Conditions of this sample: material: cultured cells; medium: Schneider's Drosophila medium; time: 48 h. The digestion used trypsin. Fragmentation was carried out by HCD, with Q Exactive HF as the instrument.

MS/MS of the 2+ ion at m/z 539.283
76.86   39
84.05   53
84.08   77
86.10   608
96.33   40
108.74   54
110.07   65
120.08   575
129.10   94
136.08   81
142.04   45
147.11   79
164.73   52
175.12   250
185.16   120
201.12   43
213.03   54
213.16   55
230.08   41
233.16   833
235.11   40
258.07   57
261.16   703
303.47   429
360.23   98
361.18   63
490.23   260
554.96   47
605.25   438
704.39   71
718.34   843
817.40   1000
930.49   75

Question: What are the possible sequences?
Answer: FLVLDEADR
Confidence: 0.99

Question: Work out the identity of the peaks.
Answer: 84.05 = Imm-E-18, 86.10 = Imm-L/I, 120.08 = Imm-F, 175.12 = y(1), 185.16 = int. LV-28, 213.16 = int. LV, 233.16 = a(2), 261.16 = b(2), 360.23 = b(3), 361.18 = y(3), 490.23 = y(4), 605.25 = y(5), 718.34 = y(6), 817.40 = y(7), 930.49 = y(8)

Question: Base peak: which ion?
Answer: m/z 817.40 is identified as y(7), representing the last 7 residues (VLDEADR), charge 1+.

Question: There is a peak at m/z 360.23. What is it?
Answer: mz=360.23; ion=b(3); description=the first 3 residues (FLV), charge 1+

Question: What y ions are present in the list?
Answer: y1, y3, y4, y5, y6, y7 and y8.

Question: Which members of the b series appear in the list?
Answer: b2 and b3.